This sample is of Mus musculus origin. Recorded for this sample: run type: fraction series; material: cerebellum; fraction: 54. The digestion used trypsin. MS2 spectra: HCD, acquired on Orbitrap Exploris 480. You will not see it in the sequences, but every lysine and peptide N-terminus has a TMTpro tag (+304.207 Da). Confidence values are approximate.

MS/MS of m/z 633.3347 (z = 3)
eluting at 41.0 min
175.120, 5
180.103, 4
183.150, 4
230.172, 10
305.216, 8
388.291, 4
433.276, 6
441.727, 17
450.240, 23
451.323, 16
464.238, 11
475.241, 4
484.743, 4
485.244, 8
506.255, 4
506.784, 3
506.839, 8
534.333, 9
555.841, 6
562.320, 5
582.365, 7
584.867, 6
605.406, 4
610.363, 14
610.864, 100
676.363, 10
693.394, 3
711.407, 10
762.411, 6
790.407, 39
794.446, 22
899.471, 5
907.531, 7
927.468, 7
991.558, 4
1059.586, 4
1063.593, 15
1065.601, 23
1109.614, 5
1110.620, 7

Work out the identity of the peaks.
305.216 is tag ion, 433.276 is b1, 451.323 is y1, 464.238 is b5++, 562.320 is b2, 582.365 is y2, 676.363 is b3, 693.394 is y3-H2O, 711.407 is y3, 762.411 is a4, 790.407 is b4, 794.446 is y4-CH4SO, 899.471 is a5, 907.531 is y5-CH4SO, 927.468 is b5

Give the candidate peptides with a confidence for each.
1. QENNHLM[Oxidation]EMK 99%